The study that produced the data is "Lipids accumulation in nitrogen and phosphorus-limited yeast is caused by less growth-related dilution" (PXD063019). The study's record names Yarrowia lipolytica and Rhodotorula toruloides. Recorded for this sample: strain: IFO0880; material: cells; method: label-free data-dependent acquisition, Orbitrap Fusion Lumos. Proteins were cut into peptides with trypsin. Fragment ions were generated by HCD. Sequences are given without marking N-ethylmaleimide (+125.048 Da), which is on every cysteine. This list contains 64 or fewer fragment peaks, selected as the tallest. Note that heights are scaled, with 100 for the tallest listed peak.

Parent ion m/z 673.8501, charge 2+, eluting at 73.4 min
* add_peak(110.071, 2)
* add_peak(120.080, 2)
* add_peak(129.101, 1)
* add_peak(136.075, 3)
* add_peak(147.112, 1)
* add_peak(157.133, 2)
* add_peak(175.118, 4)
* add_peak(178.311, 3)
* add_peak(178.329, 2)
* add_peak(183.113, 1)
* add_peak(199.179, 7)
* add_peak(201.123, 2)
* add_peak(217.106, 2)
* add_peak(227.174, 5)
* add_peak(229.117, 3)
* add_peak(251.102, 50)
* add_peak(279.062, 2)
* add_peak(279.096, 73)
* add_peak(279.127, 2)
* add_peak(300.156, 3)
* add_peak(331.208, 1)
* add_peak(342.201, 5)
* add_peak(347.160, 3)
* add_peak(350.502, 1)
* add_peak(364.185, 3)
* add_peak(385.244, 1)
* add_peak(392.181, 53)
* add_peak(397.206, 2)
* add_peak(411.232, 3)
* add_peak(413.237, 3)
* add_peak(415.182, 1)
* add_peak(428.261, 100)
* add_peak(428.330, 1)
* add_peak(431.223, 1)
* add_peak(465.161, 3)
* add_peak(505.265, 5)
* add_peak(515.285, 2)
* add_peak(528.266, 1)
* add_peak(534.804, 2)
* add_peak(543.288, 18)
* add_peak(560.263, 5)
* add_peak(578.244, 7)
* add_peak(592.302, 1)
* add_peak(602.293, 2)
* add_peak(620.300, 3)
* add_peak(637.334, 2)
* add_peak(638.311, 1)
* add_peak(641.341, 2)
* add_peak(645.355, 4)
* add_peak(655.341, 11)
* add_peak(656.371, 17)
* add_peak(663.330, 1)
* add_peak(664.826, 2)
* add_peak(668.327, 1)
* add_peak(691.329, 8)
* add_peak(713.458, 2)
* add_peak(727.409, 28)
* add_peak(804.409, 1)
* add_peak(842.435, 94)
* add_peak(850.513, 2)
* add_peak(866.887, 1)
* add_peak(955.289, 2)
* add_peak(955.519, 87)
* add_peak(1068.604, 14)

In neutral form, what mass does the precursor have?
1345.686 Da, obtained as 2 × (m/z − 1.00728).

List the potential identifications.
DYIIDAIDPGVR
Posterior probability: 99%

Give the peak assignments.
y1 at 175.118, y3 at 331.208, y4 at 428.261, y5 at 543.288, y6 at 656.371, y7 at 727.409, y8 at 842.435, y9 at 955.519, y10 at 1068.604, y10(2+) at 534.804, b2 at 279.096, b3 at 392.181, b4 at 505.265, b6 at 691.329, b7 at 804.409, y4-17 at 411.232, a2 at 251.102, a3 at 364.185, a6 at 663.330, internal II-28 at 199.179, internal ID-28 at 201.123, internal II at 227.174, internal ID at 229.117, internal IDA at 300.156, internal IID at 342.201, internal AIDP at 397.206, internal IIDA at 413.237, internal DAID at 415.182, immonium Y at 136.075